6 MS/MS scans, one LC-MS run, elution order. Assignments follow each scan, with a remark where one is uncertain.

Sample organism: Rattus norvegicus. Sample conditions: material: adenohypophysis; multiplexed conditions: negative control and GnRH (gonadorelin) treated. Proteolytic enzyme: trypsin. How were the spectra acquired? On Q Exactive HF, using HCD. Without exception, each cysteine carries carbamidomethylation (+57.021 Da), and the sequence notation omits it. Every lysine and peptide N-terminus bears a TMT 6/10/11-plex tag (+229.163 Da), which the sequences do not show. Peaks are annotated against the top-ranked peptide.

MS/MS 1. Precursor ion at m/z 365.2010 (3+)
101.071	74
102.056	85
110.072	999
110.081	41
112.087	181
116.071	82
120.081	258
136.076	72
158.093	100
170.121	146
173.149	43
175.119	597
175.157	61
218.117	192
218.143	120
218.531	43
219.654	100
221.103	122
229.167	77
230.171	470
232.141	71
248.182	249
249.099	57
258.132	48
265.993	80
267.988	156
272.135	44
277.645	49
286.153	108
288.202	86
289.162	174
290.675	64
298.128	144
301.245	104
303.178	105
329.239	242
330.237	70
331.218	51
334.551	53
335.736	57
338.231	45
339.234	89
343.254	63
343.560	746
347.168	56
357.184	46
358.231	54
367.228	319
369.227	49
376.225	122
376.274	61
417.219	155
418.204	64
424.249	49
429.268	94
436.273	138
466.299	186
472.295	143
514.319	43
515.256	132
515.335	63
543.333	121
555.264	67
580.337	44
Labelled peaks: no ion series assigned
Candidates: none found

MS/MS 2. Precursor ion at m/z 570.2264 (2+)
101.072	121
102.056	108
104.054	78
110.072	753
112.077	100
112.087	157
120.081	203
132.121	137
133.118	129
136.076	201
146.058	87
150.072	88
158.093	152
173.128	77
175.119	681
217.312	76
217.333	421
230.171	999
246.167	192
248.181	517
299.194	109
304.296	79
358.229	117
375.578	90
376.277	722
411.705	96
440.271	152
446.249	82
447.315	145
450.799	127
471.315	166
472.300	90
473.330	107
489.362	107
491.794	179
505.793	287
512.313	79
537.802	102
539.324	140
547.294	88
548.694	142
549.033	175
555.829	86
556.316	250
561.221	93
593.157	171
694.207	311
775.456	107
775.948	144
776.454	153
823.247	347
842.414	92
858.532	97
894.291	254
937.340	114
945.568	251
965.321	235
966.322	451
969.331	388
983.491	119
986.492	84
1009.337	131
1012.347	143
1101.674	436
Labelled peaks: no ion series assigned
Candidates: unknown

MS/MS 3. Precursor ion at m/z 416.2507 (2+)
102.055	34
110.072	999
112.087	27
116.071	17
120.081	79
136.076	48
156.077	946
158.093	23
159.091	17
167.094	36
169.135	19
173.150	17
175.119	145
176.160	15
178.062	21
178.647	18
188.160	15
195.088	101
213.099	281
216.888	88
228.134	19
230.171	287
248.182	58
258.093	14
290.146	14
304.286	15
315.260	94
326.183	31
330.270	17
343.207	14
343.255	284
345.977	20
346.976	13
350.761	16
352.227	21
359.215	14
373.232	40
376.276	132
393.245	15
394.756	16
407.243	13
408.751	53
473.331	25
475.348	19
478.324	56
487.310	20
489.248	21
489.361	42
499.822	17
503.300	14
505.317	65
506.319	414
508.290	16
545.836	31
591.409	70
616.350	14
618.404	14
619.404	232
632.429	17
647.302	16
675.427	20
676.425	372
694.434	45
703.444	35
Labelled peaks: no ion series assigned
Candidates: none found

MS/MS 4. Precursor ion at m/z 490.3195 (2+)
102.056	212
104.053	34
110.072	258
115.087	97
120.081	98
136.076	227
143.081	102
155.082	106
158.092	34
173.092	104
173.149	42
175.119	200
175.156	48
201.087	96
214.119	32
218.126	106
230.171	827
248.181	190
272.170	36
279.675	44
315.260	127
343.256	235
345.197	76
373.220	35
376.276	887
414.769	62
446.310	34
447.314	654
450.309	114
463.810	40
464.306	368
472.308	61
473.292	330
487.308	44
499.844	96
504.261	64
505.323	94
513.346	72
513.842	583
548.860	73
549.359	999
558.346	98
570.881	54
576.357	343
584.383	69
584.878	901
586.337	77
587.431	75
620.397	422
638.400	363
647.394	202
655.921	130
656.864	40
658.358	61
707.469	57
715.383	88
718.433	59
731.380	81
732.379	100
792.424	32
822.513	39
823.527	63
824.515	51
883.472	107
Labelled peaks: no ion series assigned
Candidates: no peptide assigned

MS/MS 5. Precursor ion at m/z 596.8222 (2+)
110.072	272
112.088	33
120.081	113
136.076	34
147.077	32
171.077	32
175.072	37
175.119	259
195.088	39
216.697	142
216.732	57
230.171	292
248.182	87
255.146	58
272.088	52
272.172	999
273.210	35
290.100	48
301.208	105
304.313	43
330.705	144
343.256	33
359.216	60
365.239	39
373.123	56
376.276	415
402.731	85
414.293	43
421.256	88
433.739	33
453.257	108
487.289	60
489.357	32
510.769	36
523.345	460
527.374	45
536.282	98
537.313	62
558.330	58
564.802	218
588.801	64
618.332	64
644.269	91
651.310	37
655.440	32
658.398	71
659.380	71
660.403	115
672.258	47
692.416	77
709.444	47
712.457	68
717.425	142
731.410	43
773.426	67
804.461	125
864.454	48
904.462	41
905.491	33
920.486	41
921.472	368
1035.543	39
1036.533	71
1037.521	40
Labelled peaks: y1 +R 175.119, y2 +P 272.172, b1 +A 301.208, b2 +W 487.289, b3 +A 558.330, b4 +T 659.380, b6 +FD 921.472, y2-NH3 255.146, a1 273.210, immonium R-NH3 112.088, immonium F 120.081, cleaved tag 230.171
Candidates:
1. AWATFDPR | 75%
2. none of these | 25%

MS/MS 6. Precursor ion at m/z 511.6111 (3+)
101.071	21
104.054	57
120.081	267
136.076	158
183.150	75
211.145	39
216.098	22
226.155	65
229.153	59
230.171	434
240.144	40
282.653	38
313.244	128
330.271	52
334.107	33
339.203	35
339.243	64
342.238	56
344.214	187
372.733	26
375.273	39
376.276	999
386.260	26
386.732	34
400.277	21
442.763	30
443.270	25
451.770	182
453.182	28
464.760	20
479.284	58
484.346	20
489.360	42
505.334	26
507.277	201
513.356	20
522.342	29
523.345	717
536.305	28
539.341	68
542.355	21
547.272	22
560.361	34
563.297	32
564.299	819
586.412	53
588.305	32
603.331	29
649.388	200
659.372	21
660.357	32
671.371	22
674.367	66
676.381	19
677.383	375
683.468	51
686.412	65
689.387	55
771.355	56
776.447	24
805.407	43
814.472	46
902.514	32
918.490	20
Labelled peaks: no ion series assigned
Candidates: unknown